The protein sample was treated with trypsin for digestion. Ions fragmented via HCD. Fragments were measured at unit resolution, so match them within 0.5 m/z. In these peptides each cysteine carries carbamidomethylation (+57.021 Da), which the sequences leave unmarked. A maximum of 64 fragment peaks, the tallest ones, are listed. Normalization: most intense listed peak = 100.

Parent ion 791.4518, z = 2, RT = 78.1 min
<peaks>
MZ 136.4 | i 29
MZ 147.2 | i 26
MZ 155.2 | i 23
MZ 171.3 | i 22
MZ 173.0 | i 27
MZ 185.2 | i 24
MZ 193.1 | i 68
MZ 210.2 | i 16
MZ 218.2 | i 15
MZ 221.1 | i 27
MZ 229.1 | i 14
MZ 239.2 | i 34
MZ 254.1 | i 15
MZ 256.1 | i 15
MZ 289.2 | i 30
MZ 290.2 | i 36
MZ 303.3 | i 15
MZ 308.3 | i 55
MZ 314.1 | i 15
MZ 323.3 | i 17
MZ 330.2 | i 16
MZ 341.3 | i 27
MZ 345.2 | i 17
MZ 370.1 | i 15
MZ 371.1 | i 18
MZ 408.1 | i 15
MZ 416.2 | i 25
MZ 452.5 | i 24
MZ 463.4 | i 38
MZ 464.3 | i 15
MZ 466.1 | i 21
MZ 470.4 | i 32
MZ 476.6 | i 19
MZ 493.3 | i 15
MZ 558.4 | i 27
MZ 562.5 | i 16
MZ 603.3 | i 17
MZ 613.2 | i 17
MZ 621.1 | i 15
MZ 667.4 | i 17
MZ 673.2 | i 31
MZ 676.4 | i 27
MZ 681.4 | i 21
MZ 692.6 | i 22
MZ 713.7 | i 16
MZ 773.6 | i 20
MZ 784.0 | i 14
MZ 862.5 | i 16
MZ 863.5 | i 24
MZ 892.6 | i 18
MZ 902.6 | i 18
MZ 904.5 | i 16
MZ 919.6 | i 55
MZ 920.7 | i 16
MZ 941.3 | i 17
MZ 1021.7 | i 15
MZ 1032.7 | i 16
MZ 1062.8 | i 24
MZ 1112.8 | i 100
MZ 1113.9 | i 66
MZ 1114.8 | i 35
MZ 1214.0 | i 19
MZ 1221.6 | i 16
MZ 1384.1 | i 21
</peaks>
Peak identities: 303.3 -> y2 +QR, 676.4 -> y6, 902.6 -> y8 +IL, 1112.8 -> y10 +PL, 1214.0 -> y11 +T, 1384.1 -> y13 +GL, 692.6 -> y13^2, 256.1 -> b3 +TPG, 470.4 -> b5 +LT, 171.3 -> a2, 341.3 -> a4, 1113.9 -> y10 13C
Candidates:
* TPGLTPLILSTGQQR (prob. 0.98)
Modifications: none | Formula: C69H120N20O22 | Error: +0.3 ppm | Bonds covered: 7 of 14 | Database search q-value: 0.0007 | Organism: Deinococcus radiodurans | Measured neutral mass: 1580.889 Da | Order not fixed by the main ion series: T1-P2, P6-L7, S10-Q13, Q14-R15